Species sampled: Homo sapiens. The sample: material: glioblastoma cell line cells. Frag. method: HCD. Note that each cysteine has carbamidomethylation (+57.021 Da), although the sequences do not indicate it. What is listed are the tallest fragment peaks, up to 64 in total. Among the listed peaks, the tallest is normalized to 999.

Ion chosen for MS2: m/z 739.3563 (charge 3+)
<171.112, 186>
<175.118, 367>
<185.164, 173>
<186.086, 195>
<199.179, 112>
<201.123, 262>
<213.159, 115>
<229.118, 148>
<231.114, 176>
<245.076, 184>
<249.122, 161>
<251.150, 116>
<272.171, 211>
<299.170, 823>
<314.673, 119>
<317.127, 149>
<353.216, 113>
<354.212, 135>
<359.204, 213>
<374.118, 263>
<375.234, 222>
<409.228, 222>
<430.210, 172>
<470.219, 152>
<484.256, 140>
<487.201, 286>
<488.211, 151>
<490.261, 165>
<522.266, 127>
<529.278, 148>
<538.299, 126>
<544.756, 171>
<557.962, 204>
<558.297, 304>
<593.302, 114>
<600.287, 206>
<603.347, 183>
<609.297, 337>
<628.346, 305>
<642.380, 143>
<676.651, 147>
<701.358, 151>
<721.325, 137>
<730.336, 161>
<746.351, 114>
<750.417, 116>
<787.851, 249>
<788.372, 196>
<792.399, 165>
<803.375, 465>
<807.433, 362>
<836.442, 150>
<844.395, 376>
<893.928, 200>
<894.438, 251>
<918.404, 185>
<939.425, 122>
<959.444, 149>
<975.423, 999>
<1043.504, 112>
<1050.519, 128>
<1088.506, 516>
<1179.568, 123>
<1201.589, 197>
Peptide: LGQMVIDEELLGDGHSYSPR (99%)
PTMs: none
Formula: C95H150N26O33S
Precursor mass error: -4.9 ppm
Bonds covered: 17 of 19
Protein's organism: Homo sapiens
Stretches of unproven order: L1-G2
Peak assignments: 175.118 y1, 272.171 y2, 359.204 y3, 522.266 y4, 609.297 y5, 746.351 y6, 803.375 y7, 918.404 y8, 975.423 y9, 488.211 y9++, 1088.506 y10, 544.756 y10++, 1201.589 y11, 730.336 y13++, 787.851 y14++, 844.395 y15++, 893.928 y16++, 959.444 y17++, 171.112 b2, 299.170 b3, 430.210 b4, 529.278 b5, 185.164 int. VI-CO, 186.086 int. GQ, 201.123 int. ID-CO, 213.159 int. VI, 229.118 int. ID, 231.114 int. MV, 245.076 int. DE, 317.127 int. GQM, 374.118 int. DEE, 487.201 int. IDEE, 894.438 y16++ isotope